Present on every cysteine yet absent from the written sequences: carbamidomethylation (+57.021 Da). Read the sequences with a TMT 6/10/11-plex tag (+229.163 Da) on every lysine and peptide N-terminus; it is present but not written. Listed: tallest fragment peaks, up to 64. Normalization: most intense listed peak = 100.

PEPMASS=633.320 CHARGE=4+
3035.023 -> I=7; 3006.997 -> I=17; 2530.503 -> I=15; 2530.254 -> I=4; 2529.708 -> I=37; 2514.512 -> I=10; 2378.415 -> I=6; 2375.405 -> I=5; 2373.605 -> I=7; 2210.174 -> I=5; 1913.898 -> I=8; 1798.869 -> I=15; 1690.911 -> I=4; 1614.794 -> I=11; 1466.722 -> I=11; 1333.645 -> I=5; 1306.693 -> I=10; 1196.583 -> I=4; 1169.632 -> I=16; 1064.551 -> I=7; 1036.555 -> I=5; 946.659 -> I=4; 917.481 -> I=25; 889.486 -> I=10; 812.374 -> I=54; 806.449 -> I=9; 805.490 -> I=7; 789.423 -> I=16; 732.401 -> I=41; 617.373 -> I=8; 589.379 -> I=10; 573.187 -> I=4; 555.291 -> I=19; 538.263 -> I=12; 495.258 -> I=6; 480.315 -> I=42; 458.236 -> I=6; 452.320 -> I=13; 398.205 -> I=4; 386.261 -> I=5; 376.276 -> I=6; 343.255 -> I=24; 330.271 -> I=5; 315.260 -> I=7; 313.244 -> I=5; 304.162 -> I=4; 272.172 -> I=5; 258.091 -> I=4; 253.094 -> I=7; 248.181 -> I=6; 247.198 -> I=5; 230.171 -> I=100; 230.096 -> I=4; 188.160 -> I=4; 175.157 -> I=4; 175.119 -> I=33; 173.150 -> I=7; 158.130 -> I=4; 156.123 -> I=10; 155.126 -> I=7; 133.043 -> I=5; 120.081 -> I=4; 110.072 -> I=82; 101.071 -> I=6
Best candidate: LHHDGQFCHKPCPPGER
How sure: 99%
Also possible: none close
Chemical formula: C104[13C]8H170N32[15N]2O29S2
Calculated mass: 2529.2523 Da
Explained intensity: 72%
Bonds covered: 14 of 16
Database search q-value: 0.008
From protein: Tumor necrosis factor receptor superfamily member 6 (FAS, P25445)
Residues: 52-68
Protein's organism: Homo sapiens
Specificity: one end was not made by the enzyme
Residues the ladder does not order: P11-C12, P14-G15
Interpreted peaks: 101.071 = Imm-Q, 110.072 = Imm-H, 120.081 = Imm-F, 133.043 = Imm-C(cam), 175.119 = y1, 230.096 = internal-PC-CO, 230.171 = cleaved tag, 253.094 = internal-HD, 258.091 = internal-PC, 304.162 = y2, 315.260 = a1, 343.255 = b1, 452.320 = a2, 458.236 = y4, 480.315 = b2, 538.263 = y5-NH3, 555.291 = y5, 589.379 = a3, 617.373 = b3, 732.401 = b4, 789.423 = b5, 812.374 = y7, 889.486 = a6, 917.481 = b6, 1036.555 = a7, 1064.551 = b7, 1169.632 = y8, 1306.693 = y9, 1466.722 = y10, 1798.869 = y13, 1913.898 = y14, 2530.254 = precursor

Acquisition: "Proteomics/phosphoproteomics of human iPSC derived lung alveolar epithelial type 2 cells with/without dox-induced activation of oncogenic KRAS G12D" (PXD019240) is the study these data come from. The sample material stems from Homo sapiens. Recorded for this sample: strain: iPSC line with NKX2-1 GFP and SFTPC tdTomato reporters; material: iPSC-derived alveolar epithelial type 2 cells; genotype: doxycycline-inducible KRAS G12D in AAVS1; extract: whole proteome; tmt mix: doxycycline vs vehicle. The peptides come from proteins digested with trypsin. Measurements were performed with Q Exactive HF-X as the instrument. Processing: isotope clusters collapsed and converted to charge 1; other peaks left as measured.